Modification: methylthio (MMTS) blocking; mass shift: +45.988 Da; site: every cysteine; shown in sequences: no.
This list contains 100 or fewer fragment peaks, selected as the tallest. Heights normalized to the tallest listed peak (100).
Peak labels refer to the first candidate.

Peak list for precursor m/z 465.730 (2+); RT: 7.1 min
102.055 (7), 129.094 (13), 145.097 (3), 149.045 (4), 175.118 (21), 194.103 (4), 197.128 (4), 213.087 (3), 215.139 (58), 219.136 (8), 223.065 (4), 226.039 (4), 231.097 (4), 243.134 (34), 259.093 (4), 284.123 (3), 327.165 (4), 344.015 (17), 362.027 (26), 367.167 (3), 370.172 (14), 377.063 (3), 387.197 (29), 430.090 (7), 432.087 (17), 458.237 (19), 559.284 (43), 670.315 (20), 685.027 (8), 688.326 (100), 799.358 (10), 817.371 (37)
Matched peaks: 175.118 [y1 +R] | 387.197 [y3 +PD] | 458.237 [y4 +A] | 559.284 [y5 +T] | 688.326 [y6 +E] | 817.371 [y7 +E] | 243.134 [b2 +LE] | 370.172 [y3-NH3] | 670.315 [y6-H2O] | 799.358 [y7-H2O] | 215.139 [a2] | 213.087 [int. PD] | 231.097 [int. ET] | 259.093 [int. EE] | 284.123 [int. APD] | 102.055 [Imm-E]
Proposed sequence: LEETAPDR (near certain)
Modifications: none
Formula: C38H63N11O16
Calculated monoisotopic mass: 929.4454 Da
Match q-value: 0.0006
Measured neutral mass: 929.445 Da
Order not fixed by the main ion series: P6-D7

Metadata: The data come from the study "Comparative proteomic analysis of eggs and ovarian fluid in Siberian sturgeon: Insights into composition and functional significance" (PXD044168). Derived from Acipenser baerii. Cleaved with trypsin. MS instrument: Orbitrap Exploris 480.